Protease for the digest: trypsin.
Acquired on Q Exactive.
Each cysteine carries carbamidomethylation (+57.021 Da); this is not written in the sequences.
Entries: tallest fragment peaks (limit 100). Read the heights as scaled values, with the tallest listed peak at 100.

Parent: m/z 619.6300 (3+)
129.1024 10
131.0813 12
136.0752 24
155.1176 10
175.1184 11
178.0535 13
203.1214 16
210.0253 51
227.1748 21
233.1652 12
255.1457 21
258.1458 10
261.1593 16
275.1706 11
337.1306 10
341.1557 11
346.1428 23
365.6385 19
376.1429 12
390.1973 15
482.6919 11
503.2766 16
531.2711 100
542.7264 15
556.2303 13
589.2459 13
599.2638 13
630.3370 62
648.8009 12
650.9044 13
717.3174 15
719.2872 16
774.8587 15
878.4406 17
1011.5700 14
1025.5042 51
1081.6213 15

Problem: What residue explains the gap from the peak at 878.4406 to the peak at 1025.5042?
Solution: A residue mass of 147.0684, that of phenylalanine (F), matches the observed gap of 147.0636.

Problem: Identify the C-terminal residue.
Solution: The residue is lysine (K).

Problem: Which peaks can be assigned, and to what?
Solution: y2 (275.1706), y3 (390.1973), y4 (503.2766), y7 (878.4406), y8 (1025.5042), b3 (346.1428), b6 (719.2872), y1-H2O (129.1024), y2-NH3 (258.1458), a2 (203.1214)

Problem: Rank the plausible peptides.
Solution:
#1 VMDMNQIFNNFLDQK - very strong, 99%

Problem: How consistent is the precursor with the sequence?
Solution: That is an error of +4.6 ppm, since the calculated m/z is 619.6272.

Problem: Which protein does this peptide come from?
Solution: Leucine carboxyl methyltransferase 1 (lcmt-1, P46554), residues 288 to 302.